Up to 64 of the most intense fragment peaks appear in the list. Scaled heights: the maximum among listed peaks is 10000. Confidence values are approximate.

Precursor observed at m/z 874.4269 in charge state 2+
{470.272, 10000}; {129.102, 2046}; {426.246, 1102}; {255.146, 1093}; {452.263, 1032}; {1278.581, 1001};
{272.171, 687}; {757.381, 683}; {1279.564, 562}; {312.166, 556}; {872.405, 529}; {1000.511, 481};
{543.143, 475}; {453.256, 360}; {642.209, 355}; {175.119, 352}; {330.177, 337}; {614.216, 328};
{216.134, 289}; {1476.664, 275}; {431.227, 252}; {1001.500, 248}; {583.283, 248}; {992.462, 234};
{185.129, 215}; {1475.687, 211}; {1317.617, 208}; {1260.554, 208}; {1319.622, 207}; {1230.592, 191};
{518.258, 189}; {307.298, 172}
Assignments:
m/z 175.119: y1
m/z 216.134: internal SK
m/z 255.146: b3-18
m/z 272.171: y2
m/z 312.166: b4-18
m/z 330.177: b4
m/z 431.227: b5
m/z 452.263: y4-18
m/z 470.272: y4
m/z 518.258: b6
m/z 757.381: y7
m/z 872.405: y8
m/z 1000.511: y9
m/z 1230.592: y11
m/z 1260.554: b13-18
m/z 1278.581: b13
m/z 1317.617: y12
m/z 1475.687: y14
m/z 1476.664: b15
Match: GSKGTSTEKDATDPTPR
Reliability: 0.99
Molecular formula: C70H118N22O30 | Theoretical neutral mass: 1746.8384 Da | Share of listed intensity explained: 74% | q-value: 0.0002 | Protein match: MFS transporter, putative (NFIA_064420, A1D6D4) | Precursor neutral mass: 1746.839 Da | Stretches of unproven order: G1-K3, T7-E8, A11-D13, P14-T15

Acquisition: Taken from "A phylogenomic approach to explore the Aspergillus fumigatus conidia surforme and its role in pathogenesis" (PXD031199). The sample: material: conidial surface peptides (trypsin shaving); medium: potato dextrose agar. Protease: trypsin. The data come from Q Exactive HF.